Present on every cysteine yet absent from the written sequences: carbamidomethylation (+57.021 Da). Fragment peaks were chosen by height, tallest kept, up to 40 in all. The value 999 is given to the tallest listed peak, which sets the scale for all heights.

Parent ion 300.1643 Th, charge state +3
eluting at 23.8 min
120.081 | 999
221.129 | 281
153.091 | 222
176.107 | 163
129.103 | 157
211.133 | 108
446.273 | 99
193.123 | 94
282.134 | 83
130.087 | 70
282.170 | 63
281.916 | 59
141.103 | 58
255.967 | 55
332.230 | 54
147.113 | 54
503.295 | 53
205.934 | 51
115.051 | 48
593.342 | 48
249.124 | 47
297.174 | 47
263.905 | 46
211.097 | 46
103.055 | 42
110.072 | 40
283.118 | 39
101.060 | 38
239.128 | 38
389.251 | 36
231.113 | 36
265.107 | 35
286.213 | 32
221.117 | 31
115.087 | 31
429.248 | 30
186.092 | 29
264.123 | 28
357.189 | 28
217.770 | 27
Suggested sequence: GFTFSALR [more likely than not]
Measured neutral mass: 897.471 Da
Peak annotations: 120.081 = immonium F, 297.174 = y5++, 429.248 = y4-NH3, 446.273 = y4, 593.342 = y5

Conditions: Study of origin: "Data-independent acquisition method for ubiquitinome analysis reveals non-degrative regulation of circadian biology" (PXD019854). The biological source of the sample is Homo sapiens. The study develops a data-independent acquisition workflow for antibody-enriched diGly (ubiquitin remnant) peptides and applies it to TNF signaling and the circadian ubiquitinome in human cell lines. Peptides were produced with trypsin as the protease. Acquisition details: instrument Q Exactive, fragmentation HCD.